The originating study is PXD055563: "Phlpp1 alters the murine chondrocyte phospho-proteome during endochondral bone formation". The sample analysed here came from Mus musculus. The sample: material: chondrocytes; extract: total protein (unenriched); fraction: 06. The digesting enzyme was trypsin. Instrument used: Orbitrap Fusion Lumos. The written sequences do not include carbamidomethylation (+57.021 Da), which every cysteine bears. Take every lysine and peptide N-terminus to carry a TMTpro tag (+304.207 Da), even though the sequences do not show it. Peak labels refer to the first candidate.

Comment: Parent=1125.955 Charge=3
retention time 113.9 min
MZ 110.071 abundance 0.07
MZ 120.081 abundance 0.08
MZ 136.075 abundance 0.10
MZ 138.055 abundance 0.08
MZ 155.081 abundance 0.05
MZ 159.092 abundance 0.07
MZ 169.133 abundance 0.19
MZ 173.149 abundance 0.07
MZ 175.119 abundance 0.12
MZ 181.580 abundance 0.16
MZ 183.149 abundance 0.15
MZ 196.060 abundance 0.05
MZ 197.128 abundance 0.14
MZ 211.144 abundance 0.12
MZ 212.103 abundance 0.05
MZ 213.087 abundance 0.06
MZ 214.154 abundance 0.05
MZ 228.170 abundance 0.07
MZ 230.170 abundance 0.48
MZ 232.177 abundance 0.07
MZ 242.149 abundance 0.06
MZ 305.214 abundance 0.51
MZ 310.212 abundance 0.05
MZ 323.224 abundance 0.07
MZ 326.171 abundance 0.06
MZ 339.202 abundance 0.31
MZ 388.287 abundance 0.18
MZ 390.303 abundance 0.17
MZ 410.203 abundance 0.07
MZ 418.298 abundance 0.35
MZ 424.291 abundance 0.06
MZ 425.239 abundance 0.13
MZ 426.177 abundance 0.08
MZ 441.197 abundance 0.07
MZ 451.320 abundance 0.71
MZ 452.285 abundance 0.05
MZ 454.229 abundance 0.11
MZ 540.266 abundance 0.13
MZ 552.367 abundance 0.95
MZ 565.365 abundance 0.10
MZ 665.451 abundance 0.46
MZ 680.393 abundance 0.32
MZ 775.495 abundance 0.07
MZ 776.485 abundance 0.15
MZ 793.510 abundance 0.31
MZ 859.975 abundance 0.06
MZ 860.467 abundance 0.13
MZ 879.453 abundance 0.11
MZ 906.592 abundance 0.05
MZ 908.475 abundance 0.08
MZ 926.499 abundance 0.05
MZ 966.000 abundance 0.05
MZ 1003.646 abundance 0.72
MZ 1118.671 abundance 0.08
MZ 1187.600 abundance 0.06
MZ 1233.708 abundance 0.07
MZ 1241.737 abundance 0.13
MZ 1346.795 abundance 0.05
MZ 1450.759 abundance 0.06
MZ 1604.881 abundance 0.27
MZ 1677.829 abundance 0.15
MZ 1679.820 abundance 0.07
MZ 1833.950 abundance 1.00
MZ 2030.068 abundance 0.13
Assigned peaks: 451.32 y1 +K, 552.37 y2 +T, 665.45 y3 +I, 793.51 y4 +Q, 906.59 y5 +L, 1003.65 y6 +P, 1118.67 y7 +D, 1233.71 y8 +D, 1346.80 y9 +L, 418.30 b1 +L, 565.37 b2 +F, 680.39 b3 +D, 1241.74 b5 +KE, 1604.88 b8 +TFD, 1833.95 b10 +ND, 966.00 b11++ +P, 2030.07 b12 +V, 775.50 y4-H2O, 776.49 y4-NH3, 908.48 b10-H2O++, 390.30 a1, 169.13 int. PV-CO, 183.15 int. PL-CO, 197.13 int. PV, 211.14 int. PL, 213.09 int. DP, 214.15 int. LQ-CO, 242.15 int. LQ, 310.21 int. PVL, 326.17 int. DPL, 339.20 int. PLQ, 425.24 int. DPVL, 441.20 int. LDDP, 452.29 int. PLQI, 454.23 int. DPLQ, 540.27 int. PVLDD, 120.08 immonium F, 305.21 cleaved tag
Sequence: LFDKETFDNDPVLDDPLQITK
Probability: 0.99
Alternative assignments: n/a
Mods: only the fixed ones
Elemental formula: C135[13C]21H246N28[15N]6O47
Calculated monoisotopic mass: 3374.8431 Da
Protein: TBC1 domain family member 8B (Tbc1d8b, A3KGB4)